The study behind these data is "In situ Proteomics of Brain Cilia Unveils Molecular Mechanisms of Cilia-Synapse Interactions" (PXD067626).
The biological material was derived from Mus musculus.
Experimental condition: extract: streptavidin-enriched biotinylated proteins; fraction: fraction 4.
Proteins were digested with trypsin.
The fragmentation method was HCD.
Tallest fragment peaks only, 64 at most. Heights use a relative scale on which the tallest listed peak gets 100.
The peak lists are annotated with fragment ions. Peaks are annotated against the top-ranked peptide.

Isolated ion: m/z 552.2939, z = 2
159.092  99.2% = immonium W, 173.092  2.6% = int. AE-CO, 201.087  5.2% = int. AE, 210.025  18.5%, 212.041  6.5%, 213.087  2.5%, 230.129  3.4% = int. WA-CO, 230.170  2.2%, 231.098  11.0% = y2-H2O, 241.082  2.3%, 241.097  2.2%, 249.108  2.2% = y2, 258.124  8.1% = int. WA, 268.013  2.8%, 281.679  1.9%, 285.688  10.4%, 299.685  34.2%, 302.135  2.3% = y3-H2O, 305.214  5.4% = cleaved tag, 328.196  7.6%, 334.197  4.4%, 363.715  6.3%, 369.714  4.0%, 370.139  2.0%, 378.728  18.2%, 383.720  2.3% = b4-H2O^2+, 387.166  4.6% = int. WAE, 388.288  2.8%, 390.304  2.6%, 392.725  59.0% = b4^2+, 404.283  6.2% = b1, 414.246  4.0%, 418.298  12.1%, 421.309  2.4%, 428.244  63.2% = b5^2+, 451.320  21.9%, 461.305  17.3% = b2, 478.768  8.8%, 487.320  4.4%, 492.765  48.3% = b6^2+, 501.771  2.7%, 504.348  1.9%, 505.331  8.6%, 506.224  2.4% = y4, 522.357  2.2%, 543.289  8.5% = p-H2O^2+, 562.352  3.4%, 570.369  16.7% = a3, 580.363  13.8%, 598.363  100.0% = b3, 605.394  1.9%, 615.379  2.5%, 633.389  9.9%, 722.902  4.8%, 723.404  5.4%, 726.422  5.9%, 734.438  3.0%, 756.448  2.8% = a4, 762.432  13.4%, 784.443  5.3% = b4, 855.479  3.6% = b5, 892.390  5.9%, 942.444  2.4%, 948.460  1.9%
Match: [+304.2071]-VGHWAET
P(correct): 0.95
Modified residues: a TMTpro tag on the N-terminus
Formula: C44[13C]7H75N11[15N]2O14
Mass error: +0.0 ppm
Explained intensity: 64%
Bonds covered: 6 of 6
Species: Mus musculus
Precursor neutral mass: 1102.573 Da